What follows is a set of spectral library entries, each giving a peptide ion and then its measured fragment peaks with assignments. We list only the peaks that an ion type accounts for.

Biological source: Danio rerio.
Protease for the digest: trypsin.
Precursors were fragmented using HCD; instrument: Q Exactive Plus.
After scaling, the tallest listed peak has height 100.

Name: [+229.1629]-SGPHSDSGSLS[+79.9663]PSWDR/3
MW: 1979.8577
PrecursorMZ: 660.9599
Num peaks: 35
110.072 88 imm H
175.119 74 y1
203.066 10 int. SD
230.170 16 cleaved tag
290.146 11 y2
304.671 84 b4²⁺
339.182 15 b5-H2O²⁺
348.187 39 b5²⁺
365.169 13 y6-H3PO4²⁺
374.224 83 b2
396.696 42 b6-H2O²⁺
405.701 100 b6²⁺
421.711 10 y7-H3PO4²⁺
440.210 17 b7-H2O²⁺
449.216 41 b7²⁺
468.722 29 b8-H2O²⁺
471.276 42 b3
476.223 8 y3
477.727 36 b8²⁺
512.238 62 b9-H2O²⁺
521.244 36 b9²⁺
563.257 14 y4
568.778 10 b10-H2O²⁺
580.340 19 a4
608.335 32 b4
612.296 27 b11-H3PO4²⁺
628.300 63 parent-H3PO4³⁺
654.955 10 parent-H2O³⁺
810.393 10 b6
842.413 25 y7-H3PO4
929.442 17 y8-H3PO4
986.469 35 y9-H3PO4
1073.500 41 y10-H3PO4
1188.530 16 y11-H3PO4
1275.560 25 y12-H3PO4
Confidence: very strong

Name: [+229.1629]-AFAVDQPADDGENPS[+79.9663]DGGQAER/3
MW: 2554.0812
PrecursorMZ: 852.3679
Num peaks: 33
101.071 7 imm Q
175.119 27 y1
230.170 19 cleaved tag
284.124 25 int. PAD
301.207 10 b1
304.161 9 y2
375.198 16 y3
399.150 25 int. PADD
448.274 15 b2
449.703 11 y9-H3PO4²⁺
456.172 8 int. PADDG
498.691 21 y9²⁺
519.312 51 b3
560.277 7 y5
585.214 13 int. PADDGE
617.299 42 y6
618.380 51 b4
732.325 14 y7
733.406 86 b5
801.347 12 y8-H3PO4
819.714 7 parent-H3PO4³⁺
833.471 14 a6
861.465 99 b6
898.399 100 y9-H3PO4
996.372 6 y9
1012.442 15 y10-H3PO4
1029.554 8 b8
1144.582 7 b9
1198.505 9 y12-H3PO4
1259.610 6 b10
1313.535 6 y13-H3PO4
1428.557 6 y14-H3PO4
1559.714 7 b13
Confidence: very strong

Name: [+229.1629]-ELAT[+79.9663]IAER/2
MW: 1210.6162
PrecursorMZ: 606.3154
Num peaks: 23
102.055 3 imm E
112.087 2 imm R-NH3
158.092 3 y1-NH3
175.118 22 y1
230.170 14 cleaved tag
287.134 2 y2-NH3
304.160 1 y2
331.218 2 a1
358.171 1 y3-NH3
359.212 4 b1
375.197 2 y3
472.294 3 b2
488.280 3 y4
525.322 1 b3-H2O
543.332 3 b3
557.325 100 parent-H3PO4²⁺
571.319 1 y5-H3PO4
626.368 6 b4-H3PO4
642.353 2 y6-H3PO4
739.452 3 b5-H3PO4
755.439 4 y7-H3PO4
810.489 3 b6-H3PO4
939.534 3 b7-H3PO4
Confidence: very strong

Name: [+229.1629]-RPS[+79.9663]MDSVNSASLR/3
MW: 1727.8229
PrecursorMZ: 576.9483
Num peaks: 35
112.087 2 imm R-NH3
158.092 4 y1-NH3
175.118 12 y1
193.638 3 b1²⁺
230.169 3 cleaved tag
242.165 2 b2²⁺
271.175 3 y2-NH3
276.675 14 b3-H3PO4²⁺
288.202 2 y2
325.663 2 b3²⁺
342.195 3 b4-H3PO4²⁺
375.233 2 y3
386.269 1 b1
399.708 25 b5-H3PO4²⁺
408.714 5 y8-NH3²⁺
443.224 4 b6-H3PO4²⁺
446.270 2 y4
448.696 7 b5²⁺
483.205 1 b6-H2O²⁺
492.758 2 b7-H3PO4²⁺
533.303 6 y5
544.287 100 parent-H3PO4³⁺
549.781 4 b8-H3PO4²⁺
570.943 4 parent-H2O³⁺
593.295 2 b9-H3PO4²⁺
598.769 1 b8²⁺
628.816 4 b10-H3PO4²⁺
630.317 3 y6-NH3
633.278 2 b9-H2O²⁺
647.344 13 y6
672.331 4 b11-H3PO4²⁺
746.416 4 y7
833.444 14 y8
948.469 2 y9
1079.509 2 y10
Confidence: very strong

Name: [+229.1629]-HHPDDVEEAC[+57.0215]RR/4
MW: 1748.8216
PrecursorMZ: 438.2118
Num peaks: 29
102.055 9 imm E
110.071 100 imm H
112.087 9 imm R-NH3
175.118 14 y1
185.092 6 int. PD-CO
213.086 7 int. PD
230.169 32 cleaved tag
235.118 4 int. HP
252.647 6 b2²⁺
281.646 10 y4²⁺
328.113 13 int. PDD
339.233 16 a1
346.167 7 y5²⁺
358.686 3 b4²⁺
367.228 77 b1
410.687 5 y6²⁺
416.182 20 y10³⁺
460.223 31 y7²⁺
461.872 4 y11³⁺
474.223 4 y3-NH3
476.292 14 a2
504.286 31 b2
517.736 33 y8²⁺
545.260 8 y4-NH3
566.741 4 y9-NH3²⁺
575.249 60 y9²⁺
623.775 38 y10²⁺
674.300 5 y5-NH3
803.342 6 y6-NH3
Confidence: very strong